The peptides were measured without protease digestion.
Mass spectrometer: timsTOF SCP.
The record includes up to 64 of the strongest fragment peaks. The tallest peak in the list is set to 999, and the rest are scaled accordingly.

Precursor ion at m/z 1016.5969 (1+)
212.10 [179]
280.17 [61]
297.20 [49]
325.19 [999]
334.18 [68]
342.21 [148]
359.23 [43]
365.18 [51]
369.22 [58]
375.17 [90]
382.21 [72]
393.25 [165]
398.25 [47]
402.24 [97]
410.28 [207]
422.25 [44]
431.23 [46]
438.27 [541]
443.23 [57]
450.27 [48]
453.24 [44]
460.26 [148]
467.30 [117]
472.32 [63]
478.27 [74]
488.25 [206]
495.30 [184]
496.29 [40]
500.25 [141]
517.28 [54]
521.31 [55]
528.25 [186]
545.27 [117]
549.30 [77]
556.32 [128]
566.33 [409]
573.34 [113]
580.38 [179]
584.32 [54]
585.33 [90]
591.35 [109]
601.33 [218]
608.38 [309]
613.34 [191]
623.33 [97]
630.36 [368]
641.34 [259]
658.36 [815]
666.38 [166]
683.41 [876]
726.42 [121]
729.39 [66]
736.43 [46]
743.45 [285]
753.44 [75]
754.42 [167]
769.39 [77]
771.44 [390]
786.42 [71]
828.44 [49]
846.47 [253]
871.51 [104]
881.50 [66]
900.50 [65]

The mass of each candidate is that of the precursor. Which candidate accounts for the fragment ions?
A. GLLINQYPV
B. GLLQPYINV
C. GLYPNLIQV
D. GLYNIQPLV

GLYPNLIQV, listed as C.

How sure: 99%
Labelled peaks: y3 (359.23); y4 (472.32); y6 (683.41); y7 (846.47); b3 (334.18); b4 (431.23); b5 (545.27); b6 (658.36); b7 (771.44); y6-NH3 (666.38); b5-NH3 (528.25); b6-NH3 (641.34); b7-H2O (753.44); b7-NH3 (754.42); b8-H2O (881.50); a5 (517.28); a6 (630.36); a7 (743.45); int(PNL) (325.19); int(YPN) (375.17); int(PNLI) (438.27); int(LYPN) (488.25); int(PNLIQ) (566.33)